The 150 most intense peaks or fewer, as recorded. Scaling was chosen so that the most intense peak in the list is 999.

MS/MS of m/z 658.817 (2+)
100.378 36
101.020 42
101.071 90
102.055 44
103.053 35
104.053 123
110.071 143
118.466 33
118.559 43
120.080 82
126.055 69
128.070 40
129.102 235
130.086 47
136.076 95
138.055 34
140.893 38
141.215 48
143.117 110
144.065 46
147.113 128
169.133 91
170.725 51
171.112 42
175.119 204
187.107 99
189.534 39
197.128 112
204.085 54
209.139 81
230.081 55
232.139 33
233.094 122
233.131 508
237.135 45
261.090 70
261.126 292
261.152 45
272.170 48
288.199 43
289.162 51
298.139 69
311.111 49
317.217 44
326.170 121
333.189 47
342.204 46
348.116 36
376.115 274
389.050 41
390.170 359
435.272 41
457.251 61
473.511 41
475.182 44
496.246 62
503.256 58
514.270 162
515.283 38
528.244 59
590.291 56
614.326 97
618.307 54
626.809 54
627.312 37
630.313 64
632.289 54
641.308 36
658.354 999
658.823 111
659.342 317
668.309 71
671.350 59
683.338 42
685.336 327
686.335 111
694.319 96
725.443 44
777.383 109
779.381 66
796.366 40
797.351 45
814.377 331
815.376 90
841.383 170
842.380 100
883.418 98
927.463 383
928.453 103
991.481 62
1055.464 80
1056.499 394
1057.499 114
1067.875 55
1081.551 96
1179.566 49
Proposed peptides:
1. M(ox)LELEGNGPANR, 0.99
Formula: C53H89N17O20S
Cleavages seen: 8 of 11
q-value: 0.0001
Observed mass: 1315.619 Da
Residues the ladder does not order: M1-L2, G6-N7, P9-A10
Ion assignments: y1 175.119; y2 289.162; y4 457.251; y5 514.270; y7 685.336; y8 814.377; y9 927.463; y10 1056.499; b2 261.126; b3 390.170; b4 503.256; b5 632.289; y7-17 668.309; y8-18 796.366; y8-17 797.351; b2-64 197.128; b3-64 326.170; a2 233.131; immonium E 102.055; immonium M 104.053; y7 13C 686.335; y8 13C 815.376; y10 13C 1057.499

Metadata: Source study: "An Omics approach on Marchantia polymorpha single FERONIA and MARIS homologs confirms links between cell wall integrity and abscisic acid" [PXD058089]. Organism(s): Marchantia polymorpha. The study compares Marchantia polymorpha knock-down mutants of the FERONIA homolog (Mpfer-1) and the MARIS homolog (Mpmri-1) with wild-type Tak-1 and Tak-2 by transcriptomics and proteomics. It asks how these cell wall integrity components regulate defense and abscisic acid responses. Sample details: run type: fraction series; material: thallus with rhizoids; pooled conditions: Tak-1, Tak-2, Mpfer-1, Mpmri-1; extract: strong cation exchange fractionation; fraction: SCX fraction 7. Proteolysis was carried out with trypsin. Fragmentation by HCD; spectra measured on Q Exactive Plus.